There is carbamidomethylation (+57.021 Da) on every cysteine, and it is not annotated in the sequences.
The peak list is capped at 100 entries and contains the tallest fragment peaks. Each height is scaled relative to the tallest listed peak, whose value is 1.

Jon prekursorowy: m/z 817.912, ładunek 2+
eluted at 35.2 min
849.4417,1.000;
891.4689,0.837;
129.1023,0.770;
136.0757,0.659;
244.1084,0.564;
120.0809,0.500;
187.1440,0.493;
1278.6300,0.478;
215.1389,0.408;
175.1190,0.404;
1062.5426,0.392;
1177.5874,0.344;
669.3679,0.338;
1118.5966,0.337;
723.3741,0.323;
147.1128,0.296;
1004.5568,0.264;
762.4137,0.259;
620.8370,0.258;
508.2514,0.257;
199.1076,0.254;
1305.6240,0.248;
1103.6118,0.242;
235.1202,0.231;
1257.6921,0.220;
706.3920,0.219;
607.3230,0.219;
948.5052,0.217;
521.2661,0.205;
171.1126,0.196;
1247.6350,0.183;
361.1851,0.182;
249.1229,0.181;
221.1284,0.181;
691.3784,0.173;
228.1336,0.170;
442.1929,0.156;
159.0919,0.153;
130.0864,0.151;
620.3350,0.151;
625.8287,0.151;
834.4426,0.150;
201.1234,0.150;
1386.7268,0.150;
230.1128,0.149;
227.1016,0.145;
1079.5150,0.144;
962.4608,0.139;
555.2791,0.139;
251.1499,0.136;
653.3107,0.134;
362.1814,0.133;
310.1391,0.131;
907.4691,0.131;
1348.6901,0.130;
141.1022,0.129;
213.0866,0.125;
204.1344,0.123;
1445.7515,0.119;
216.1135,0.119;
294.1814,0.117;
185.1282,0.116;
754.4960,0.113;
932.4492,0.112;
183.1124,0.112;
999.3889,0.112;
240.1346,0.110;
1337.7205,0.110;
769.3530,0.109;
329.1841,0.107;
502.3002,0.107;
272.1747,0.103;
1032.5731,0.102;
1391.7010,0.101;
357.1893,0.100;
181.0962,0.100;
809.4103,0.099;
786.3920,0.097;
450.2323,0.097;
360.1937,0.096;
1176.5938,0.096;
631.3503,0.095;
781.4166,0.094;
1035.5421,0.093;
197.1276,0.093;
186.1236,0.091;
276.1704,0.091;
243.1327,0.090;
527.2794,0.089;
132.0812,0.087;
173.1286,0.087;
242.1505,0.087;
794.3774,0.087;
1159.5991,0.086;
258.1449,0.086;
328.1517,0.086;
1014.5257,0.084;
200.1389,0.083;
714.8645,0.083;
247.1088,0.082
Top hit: GWLTDNVSAAVASSTR, 99%
Modifications: none; Elemental formula: C69H111N21O25; Calculated mass: 1633.8060 Da; Matched intensity: 28%; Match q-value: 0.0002; Precursor neutral mass: 1633.809 Da
Explained peaks: 159.0919: imm(W), 175.1190: y1+, 216.1135: a2+, 230.1128: int SAA, 240.1346: int VSA-H2O, 242.1505: int AAV, 244.1084: b2+, 258.1449: int VSA, 276.1704: y2+, 357.1893: b3+, 450.2323: y4+, 521.2661: y5+, 620.3350: y6+, 691.3784: y7+, 762.4137: y8+, 769.3530: b7-NH3+, 786.3920: b7+, 809.4103: precursor-NH3++, 849.4417: y9+, 948.5052: y10+, 1062.5426: y11+, 1177.5874: y12+, 1278.6300: y13+, 1391.7010: y14+
Another precursor seems to contribute: TLNPEFDWEGAVQK, charge 2, m/z 817.40; its peaks: 147.1128: y1+, 215.1389: b2+, 329.1841: b3+, 502.3002: y5+, 555.2791: b5+, 932.4492: y8+, 1079.5150: y9+

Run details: The origin of the sample is Pocillopora acuta. Digestion: trypsin. Setup: Q Exactive HF, HCD.